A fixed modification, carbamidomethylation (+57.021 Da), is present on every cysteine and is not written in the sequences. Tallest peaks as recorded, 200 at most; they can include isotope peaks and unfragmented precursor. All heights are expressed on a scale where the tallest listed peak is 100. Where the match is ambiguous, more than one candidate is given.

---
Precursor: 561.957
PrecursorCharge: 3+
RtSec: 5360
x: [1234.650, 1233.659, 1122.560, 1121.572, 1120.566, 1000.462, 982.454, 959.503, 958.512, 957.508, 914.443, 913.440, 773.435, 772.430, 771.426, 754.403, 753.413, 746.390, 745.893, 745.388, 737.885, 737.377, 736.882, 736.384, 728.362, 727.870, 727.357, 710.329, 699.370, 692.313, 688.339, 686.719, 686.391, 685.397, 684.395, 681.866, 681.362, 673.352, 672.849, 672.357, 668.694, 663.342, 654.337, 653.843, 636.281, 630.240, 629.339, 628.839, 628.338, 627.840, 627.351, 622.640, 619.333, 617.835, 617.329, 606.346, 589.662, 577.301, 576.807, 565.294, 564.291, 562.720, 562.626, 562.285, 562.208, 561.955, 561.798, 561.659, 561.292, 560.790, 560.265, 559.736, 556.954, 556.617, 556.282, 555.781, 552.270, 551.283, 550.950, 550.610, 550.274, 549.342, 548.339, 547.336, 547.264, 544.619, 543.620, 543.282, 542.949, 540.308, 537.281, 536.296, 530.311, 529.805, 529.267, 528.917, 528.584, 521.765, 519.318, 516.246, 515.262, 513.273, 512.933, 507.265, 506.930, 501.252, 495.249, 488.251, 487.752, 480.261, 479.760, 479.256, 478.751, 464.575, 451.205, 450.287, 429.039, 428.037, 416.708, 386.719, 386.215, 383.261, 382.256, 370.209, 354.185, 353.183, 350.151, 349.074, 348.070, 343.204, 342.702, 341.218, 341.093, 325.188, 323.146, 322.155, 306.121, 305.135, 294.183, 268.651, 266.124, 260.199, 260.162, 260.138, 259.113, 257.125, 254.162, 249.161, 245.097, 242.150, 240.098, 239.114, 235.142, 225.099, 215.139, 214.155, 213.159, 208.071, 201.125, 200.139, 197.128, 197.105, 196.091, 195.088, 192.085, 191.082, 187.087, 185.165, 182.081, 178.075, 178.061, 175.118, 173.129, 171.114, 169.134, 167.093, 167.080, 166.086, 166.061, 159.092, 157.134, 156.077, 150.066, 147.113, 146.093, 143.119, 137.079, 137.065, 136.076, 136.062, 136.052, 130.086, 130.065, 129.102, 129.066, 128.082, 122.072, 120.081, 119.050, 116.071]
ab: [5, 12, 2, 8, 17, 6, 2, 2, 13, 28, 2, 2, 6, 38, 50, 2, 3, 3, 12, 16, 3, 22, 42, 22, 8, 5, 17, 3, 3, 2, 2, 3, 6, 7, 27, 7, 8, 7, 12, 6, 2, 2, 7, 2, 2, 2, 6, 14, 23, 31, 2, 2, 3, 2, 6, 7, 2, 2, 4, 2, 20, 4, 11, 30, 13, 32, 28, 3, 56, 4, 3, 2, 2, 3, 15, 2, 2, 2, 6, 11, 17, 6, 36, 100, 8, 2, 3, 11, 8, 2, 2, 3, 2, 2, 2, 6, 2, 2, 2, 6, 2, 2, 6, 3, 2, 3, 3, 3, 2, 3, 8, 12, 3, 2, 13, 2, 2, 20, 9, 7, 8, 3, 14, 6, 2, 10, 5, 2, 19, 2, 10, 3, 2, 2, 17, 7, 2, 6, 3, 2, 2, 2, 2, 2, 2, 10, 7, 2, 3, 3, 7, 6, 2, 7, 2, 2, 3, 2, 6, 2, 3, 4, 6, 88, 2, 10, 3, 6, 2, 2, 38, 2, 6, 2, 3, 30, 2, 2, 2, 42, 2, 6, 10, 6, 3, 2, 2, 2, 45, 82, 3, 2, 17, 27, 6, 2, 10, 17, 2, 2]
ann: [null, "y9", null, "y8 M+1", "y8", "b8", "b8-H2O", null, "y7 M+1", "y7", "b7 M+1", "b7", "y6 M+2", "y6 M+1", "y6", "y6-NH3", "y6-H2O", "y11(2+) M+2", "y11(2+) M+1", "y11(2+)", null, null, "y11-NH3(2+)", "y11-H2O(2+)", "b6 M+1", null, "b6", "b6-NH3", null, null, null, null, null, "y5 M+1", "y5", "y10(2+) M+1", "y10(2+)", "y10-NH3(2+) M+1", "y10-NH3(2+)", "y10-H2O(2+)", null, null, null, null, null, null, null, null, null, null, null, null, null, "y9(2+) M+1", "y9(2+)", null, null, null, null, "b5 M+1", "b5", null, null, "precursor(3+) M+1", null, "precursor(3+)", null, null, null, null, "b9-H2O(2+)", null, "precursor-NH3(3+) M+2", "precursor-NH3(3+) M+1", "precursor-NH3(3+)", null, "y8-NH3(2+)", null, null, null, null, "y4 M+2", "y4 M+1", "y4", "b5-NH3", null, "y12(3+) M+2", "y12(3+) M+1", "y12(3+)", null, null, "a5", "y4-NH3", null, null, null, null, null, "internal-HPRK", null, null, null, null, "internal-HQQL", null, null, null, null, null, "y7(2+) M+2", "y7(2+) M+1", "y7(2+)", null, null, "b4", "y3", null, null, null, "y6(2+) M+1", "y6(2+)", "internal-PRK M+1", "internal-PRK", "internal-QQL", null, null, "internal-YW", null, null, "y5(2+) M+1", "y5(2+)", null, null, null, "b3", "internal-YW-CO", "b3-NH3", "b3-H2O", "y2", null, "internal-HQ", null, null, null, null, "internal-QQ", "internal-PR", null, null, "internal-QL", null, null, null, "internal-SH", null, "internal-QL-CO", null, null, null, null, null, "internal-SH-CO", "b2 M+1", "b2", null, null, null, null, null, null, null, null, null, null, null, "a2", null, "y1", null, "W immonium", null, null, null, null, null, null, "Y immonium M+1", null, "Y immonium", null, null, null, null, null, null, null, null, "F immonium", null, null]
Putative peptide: GHQQLYWSHPRKF 99%
PTMs: none
Chemical formula: C79H110N24O18
Calculated monoisotopic mass: 1682.8430 Da
Share of listed intensity explained: 59%
Source protein: Small ribosomal subunit protein uS14 (RPS29, P62273)
Residues: 2-14

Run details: The biological source of the sample is Homo sapiens. Sample conditions: material: glioblastoma cell line cells. How were the ions fragmented? By HCD.